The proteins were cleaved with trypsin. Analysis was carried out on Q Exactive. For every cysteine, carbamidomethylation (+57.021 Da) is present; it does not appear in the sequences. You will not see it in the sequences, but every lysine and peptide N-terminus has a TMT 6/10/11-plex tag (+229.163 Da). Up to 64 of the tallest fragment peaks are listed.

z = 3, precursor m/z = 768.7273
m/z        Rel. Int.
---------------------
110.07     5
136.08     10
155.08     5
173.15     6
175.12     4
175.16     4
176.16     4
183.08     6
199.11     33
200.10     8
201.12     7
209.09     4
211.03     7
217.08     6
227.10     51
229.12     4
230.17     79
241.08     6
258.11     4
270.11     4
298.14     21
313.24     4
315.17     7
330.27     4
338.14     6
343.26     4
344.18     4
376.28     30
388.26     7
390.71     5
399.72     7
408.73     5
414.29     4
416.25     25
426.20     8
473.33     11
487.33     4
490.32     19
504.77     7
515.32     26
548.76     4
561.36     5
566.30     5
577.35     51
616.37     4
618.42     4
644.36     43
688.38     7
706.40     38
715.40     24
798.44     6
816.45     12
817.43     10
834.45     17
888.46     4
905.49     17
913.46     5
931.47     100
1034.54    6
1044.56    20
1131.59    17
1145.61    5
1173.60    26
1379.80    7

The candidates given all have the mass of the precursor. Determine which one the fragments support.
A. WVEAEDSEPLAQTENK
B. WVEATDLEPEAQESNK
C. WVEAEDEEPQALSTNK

B: WVEATDLEPEAQESNK. For the b and y ions, the match counts are 6 for A, 17 for B and 6 for C.

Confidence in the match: high, 99%
Peaks accounted for:
* 376.28 = y1
* 490.32 = y2
* 577.35 = y3
* 706.40 = y4
* 834.45 = y5
* 905.49 = y6
* 1034.54 = y7
* 1131.59 = y8
* 566.30 = y8²⁺
* 416.25 = b1
* 515.32 = b2
* 644.36 = b3
* 715.40 = b4
* 816.45 = b5
* 931.47 = b6
* 1044.56 = b7
* 1173.60 = b8
* 688.38 = y4-H2O
* 817.43 = y5-NH3
* 408.73 = y5-H2O²⁺
* 888.46 = y6-NH3
* 798.44 = b5-H2O
* 913.46 = b6-H2O
* 388.26 = a1
* 487.33 = a2
* 616.37 = a3
* 1145.61 = a8
* 199.11 = internal-EP-CO
* 200.10 = internal-AQ
* 201.12 = internal-VE-CO
* 209.09 = internal-EP-H2O
* 217.08 = internal-TD
* 227.10 = internal-EP
* 229.12 = internal-VE
* 258.11 = internal-QE
* 298.14 = internal-PEA
* 426.20 = internal-PEAQ
* 230.17 = tag ion